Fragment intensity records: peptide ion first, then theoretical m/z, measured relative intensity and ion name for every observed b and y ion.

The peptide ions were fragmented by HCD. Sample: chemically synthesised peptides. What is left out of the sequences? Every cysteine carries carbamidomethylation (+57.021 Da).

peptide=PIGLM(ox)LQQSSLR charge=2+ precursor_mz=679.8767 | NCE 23
175.119 200 y1
211.144 809 b2
268.166 340 b3
288.203 60 y2
375.235 160 y3
381.250 420 b4
462.267 260 y4
489.755 80 y8^2
528.285 280 b5
546.298 50 y9^2
574.808 330 y10^2
590.326 350 y5
631.350 539 y11^2
641.369 240 b6
718.384 450 y6
769.428 120 b7
831.468 400 y7
897.486 110 b8
978.504 440 y8
984.518 20 b9
1071.550 30 b10
1091.588 90 y9
1148.609 999 y10
1184.634 30 b11
1261.693 40 y11

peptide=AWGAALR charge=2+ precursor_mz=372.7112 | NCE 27
175.119 60 y1
258.124 110 b2
288.203 10 y2
315.145 10 b3
337.193 10 y6^2
359.240 40 y3
430.277 60 y4
487.299 999 y5
673.378 40 y6

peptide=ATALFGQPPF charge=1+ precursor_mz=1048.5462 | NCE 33
244.129 40 b3
263.139 290 y2
357.213 50 b4
360.192 999 y3
504.282 40 b5
689.362 30 b7

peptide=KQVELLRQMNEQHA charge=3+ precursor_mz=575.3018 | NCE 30
227.114 653 y2
257.161 77 b2
355.172 77 y3
356.229 77 b3
507.233 38 y8^2
563.775 38 y9^2
598.258 38 y5
620.317 154 y10^2
684.838 384 y11^2
685.366 423 b11^2
734.372 999 y12^2
749.396 384 b12^2
798.402 807 y13^2
1369.726 77 b11

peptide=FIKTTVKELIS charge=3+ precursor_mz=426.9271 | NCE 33
106.050 999 y1
219.134 60 y2
261.160 210 b2
389.255 50 b3
409.760 20 b7^2
474.282 210 b8^2
490.302 80 b4
530.824 210 b9^2
589.356 70 y5
591.350 80 b5
688.424 30 y6
690.419 150 b6
818.513 40 b7
947.556 50 b8
1060.640 20 b9

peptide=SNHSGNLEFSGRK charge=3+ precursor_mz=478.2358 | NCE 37
147.113 90 y1
224.137 50 y4^2
297.672 90 y5^2
299.122 20 b6^2
303.214 20 y2
339.141 150 b3
360.235 130 y3
426.173 90 b4
447.267 629 y4
483.195 60 b5
594.336 999 y5
597.238 519 b6
710.322 250 b7
723.378 330 y6
836.462 20 y7
839.364 70 b8

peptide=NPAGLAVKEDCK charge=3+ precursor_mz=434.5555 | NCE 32
147.113 140 y1
212.103 100 b2
283.140 20 b3
307.143 999 y2
340.162 290 b4
389.692 130 y6^2
422.170 160 y3
425.210 579 y7^2
481.752 160 y8^2
510.263 210 y9^2
524.283 10 b6
545.782 360 y10^2
551.213 420 y4
594.308 80 y11^2
679.308 579 y5
778.376 190 y6
849.413 180 y7
1019.519 40 y9
1090.556 30 y10